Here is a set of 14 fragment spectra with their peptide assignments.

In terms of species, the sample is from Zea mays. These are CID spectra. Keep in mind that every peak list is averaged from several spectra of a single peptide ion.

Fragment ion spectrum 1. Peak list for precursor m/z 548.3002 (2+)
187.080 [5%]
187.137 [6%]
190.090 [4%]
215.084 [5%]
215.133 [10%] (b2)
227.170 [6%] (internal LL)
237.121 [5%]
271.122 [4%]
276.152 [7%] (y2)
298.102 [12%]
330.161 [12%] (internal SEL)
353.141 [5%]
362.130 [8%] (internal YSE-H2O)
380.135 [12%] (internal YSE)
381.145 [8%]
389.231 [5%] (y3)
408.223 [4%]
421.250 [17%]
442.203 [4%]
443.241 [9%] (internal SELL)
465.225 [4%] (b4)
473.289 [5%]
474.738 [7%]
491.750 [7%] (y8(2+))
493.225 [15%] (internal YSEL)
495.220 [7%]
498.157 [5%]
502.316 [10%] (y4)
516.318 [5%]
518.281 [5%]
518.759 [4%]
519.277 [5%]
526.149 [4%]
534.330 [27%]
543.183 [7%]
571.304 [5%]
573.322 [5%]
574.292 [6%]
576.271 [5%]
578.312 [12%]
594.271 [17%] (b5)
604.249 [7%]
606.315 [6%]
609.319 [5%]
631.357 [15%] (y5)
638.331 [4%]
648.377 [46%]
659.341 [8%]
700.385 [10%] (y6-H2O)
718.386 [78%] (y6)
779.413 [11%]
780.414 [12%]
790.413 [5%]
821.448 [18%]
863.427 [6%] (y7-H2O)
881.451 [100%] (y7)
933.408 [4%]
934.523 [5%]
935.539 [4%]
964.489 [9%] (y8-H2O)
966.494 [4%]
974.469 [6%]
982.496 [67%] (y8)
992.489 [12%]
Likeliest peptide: LTYSELLEK
Match confidence: 0.99
Elemental formula: C50H82N10O17; Explained intensity: 54%

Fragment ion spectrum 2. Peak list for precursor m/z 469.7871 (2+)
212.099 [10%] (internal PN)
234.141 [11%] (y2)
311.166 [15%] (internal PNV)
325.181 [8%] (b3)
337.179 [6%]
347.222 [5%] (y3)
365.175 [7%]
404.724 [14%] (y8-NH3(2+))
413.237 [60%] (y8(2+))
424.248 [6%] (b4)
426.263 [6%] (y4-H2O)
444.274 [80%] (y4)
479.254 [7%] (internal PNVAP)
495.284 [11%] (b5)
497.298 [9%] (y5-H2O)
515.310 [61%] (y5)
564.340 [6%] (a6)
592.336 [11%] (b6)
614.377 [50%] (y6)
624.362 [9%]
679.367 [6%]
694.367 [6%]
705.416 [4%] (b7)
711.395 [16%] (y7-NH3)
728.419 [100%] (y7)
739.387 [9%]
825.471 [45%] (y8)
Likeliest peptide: LPNVAPLSK
Match confidence: 0.99
Elemental formula: C43H75N11O12; Explained intensity: 93%

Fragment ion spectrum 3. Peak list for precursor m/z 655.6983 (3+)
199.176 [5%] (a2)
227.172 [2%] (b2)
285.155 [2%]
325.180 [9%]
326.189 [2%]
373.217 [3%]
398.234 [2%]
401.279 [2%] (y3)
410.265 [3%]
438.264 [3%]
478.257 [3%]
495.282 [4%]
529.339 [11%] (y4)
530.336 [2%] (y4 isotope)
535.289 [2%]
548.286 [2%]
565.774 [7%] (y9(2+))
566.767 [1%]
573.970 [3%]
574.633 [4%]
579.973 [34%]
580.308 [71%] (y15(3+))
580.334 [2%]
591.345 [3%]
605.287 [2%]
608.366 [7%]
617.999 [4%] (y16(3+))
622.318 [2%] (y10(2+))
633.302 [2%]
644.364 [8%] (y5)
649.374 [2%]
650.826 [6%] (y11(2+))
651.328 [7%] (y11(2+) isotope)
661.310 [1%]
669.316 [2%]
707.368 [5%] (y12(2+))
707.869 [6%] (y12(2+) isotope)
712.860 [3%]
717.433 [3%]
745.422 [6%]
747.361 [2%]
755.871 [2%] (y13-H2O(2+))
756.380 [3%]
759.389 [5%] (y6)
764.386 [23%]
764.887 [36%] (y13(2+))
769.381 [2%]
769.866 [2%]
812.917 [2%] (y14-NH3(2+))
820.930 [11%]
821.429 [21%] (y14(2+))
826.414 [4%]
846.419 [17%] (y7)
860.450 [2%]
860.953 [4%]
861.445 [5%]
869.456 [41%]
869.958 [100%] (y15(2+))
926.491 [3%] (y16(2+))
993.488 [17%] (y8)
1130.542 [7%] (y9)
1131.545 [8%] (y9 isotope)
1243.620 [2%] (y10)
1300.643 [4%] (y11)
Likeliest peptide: LLPLN[+0.9840]LGLHFSDDQLIR
Match confidence: 0.99
Elemental formula: C90H145N23O26; Explained intensity: 63%

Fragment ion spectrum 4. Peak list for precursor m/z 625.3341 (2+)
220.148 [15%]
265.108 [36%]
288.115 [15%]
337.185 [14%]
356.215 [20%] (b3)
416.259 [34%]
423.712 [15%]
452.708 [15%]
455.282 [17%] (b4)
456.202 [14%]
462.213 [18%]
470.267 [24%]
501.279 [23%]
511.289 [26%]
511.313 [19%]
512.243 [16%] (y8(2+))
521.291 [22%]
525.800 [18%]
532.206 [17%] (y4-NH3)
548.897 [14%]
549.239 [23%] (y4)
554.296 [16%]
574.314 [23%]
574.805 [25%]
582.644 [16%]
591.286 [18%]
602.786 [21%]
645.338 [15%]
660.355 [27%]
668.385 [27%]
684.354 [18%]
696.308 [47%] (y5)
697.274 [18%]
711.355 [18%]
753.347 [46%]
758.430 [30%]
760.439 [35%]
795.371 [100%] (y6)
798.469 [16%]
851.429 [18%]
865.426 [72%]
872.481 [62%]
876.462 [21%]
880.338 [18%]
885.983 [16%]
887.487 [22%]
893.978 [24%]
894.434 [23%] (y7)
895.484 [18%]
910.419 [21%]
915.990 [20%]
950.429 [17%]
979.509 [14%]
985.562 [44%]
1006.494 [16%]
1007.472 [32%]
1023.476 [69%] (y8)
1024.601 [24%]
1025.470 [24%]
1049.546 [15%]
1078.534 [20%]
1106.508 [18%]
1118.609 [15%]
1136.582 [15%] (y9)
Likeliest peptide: LIEVVFQNC[+57.0215]K
Match confidence: 0.99
Elemental formula: C56H92N14O16S; Explained intensity: 22%

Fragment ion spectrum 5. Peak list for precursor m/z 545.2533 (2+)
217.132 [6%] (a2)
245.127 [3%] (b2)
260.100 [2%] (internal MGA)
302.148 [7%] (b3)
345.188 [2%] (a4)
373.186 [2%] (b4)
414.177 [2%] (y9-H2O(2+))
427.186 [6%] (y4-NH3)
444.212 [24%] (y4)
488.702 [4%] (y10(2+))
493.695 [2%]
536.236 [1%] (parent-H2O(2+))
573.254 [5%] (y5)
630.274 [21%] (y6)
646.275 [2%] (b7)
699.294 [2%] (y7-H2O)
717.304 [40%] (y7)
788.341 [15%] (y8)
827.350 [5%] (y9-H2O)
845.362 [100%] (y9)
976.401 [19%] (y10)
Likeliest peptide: LMGASGEPGDR
Match confidence: 0.99
Elemental formula: C43H72N14O17S; Explained intensity: 99%

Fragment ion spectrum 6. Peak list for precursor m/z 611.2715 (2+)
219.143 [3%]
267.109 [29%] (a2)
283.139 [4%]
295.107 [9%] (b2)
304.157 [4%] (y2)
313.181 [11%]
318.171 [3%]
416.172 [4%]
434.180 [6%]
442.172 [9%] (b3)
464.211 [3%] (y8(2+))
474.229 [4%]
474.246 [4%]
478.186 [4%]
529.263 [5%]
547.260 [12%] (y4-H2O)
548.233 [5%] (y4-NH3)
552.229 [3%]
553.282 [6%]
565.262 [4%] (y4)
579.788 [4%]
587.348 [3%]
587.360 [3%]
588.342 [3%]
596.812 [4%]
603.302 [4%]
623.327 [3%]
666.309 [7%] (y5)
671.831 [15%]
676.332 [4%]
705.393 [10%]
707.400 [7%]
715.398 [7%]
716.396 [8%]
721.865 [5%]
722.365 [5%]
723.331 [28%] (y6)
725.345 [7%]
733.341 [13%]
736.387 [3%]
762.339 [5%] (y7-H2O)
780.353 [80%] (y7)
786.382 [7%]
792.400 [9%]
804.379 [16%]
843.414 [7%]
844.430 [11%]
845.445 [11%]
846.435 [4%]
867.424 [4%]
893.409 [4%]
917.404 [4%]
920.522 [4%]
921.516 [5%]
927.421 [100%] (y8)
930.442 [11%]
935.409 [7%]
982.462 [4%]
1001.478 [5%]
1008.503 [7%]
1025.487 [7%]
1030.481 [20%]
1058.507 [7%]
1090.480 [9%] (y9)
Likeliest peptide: MYFGGTNFER
Match confidence: 0.99
Elemental formula: C55H76N14O16S; Explained intensity: 49%

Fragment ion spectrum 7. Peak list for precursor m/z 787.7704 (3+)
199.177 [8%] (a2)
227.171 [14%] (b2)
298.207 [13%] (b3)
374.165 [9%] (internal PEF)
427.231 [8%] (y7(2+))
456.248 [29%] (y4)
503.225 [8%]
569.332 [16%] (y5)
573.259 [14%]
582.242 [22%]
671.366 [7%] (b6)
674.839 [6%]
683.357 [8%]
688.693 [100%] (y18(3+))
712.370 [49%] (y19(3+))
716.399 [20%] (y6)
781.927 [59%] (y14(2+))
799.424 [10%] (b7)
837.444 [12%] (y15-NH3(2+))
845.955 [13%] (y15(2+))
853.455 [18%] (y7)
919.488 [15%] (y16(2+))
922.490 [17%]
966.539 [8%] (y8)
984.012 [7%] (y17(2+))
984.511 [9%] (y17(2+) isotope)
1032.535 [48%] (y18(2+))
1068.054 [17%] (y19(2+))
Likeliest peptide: LLAPEFQPSVEALIHFLPPSR
Match confidence: 0.99
Elemental formula: C112H173N27O29; Explained intensity: 87%

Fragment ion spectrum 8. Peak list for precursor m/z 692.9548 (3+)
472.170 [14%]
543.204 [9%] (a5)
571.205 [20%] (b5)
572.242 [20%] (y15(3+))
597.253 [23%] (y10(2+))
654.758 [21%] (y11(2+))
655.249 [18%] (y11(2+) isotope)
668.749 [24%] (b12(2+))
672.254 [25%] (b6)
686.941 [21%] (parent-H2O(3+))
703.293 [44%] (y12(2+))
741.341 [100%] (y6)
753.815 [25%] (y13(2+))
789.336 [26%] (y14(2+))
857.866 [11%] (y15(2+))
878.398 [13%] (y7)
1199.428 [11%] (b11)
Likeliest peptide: MC[+57.0215]AHATPN[+0.9840]GEEHPENPER
Match confidence: 0.90
Elemental formula: C83H125N27O32S2; Explained intensity: 97%

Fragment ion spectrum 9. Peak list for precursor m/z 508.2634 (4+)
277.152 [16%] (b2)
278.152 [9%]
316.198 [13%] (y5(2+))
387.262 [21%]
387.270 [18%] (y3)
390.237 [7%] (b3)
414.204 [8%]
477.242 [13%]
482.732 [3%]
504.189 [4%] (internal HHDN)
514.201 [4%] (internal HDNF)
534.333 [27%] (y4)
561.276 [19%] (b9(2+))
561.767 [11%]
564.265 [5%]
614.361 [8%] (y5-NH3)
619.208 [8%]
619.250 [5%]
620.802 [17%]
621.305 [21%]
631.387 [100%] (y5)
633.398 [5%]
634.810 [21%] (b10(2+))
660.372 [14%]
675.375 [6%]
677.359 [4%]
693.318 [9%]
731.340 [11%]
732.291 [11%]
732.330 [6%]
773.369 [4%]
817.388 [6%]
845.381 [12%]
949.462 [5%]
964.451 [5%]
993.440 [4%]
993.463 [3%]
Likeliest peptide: LYILDHHDNFMPFLVR
Match confidence: 0.90
Elemental formula: C96H140N24O23S; Explained intensity: 51%

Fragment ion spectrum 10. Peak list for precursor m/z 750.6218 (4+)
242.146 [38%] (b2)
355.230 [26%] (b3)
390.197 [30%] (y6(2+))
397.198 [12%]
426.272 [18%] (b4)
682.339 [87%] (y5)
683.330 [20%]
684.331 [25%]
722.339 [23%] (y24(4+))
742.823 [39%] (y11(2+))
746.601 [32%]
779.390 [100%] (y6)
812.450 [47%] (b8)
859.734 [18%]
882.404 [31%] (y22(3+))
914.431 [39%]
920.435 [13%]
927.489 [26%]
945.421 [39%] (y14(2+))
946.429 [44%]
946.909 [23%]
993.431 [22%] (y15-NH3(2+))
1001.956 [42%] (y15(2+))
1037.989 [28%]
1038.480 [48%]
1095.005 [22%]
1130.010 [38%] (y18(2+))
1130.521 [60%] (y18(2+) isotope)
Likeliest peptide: LQIATDVANALEYLHFFC[+57.0215]NPPLC[+57.0215]HR
Match confidence: 0.90
Elemental formula: C135H203N37O37S2; Explained intensity: 65%

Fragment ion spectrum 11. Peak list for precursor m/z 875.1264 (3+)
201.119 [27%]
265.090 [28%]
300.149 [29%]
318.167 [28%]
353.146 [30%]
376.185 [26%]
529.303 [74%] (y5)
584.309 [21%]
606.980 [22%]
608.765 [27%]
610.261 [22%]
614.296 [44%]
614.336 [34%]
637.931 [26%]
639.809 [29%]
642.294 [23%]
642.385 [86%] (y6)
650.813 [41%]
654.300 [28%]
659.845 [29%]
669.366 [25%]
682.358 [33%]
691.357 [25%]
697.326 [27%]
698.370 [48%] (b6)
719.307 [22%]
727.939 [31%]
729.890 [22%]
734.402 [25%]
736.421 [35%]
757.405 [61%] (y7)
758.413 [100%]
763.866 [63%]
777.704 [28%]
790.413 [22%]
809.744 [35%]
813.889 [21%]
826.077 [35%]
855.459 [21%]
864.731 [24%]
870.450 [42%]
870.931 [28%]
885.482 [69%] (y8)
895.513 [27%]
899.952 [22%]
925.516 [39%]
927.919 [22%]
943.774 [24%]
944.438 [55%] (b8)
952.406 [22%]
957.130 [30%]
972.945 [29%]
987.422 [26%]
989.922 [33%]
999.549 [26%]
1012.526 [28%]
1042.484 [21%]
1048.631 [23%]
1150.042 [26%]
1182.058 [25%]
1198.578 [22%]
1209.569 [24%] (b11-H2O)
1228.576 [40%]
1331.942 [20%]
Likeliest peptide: LVEDQIDMPSVAVEVLQDLPSVAR
Match confidence: 0.90
Elemental formula: C114H191N29O39S; Explained intensity: 20%

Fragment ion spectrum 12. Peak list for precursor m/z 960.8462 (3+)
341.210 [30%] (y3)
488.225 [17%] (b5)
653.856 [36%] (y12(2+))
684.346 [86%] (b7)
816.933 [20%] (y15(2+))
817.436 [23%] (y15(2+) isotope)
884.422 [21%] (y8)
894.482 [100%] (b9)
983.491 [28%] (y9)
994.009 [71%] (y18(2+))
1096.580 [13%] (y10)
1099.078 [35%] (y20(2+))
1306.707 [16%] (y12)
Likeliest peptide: LSEASPVPIPQEPTQPLLVDEDALPPK
Match confidence: 0.90
Elemental formula: C130H210N30O43; Explained intensity: 100%

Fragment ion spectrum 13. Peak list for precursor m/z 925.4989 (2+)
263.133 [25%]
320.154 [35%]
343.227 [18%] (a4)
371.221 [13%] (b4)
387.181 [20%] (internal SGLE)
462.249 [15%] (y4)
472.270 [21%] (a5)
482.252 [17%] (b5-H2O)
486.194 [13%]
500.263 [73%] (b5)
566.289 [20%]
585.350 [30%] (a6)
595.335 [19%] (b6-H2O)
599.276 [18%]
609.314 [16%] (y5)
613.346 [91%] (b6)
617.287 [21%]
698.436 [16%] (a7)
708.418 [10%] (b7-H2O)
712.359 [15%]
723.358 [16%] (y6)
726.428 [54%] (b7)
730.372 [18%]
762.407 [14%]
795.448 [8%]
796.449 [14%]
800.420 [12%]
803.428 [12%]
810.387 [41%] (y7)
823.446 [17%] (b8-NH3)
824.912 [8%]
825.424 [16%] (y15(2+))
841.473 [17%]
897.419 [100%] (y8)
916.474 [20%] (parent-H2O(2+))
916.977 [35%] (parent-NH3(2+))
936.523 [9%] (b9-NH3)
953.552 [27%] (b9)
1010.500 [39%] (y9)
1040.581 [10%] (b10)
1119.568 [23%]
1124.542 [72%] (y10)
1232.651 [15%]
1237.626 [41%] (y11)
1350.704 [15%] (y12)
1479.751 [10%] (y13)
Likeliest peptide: LSGLEILNLSSNFSDLK
Match confidence: 0.99
Elemental formula: C82H136N20O28; Explained intensity: 75%

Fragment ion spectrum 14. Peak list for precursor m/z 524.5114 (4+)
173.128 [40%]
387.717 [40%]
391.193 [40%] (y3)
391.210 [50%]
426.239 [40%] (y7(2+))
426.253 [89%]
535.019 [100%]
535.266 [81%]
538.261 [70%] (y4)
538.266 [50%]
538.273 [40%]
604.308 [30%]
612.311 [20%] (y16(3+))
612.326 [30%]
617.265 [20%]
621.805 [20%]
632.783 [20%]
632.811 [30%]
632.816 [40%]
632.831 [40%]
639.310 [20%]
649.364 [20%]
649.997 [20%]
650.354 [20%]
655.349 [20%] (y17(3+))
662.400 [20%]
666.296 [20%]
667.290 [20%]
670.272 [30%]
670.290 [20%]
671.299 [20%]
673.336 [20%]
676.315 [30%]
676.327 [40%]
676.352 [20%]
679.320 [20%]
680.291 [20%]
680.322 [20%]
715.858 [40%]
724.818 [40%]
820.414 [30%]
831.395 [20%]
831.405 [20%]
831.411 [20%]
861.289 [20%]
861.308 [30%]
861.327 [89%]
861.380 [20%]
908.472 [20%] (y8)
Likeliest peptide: MEGKEEDVRLGANKFSER
Match confidence: 0.90
Elemental formula: C87H143N27O31S; Explained intensity: 13%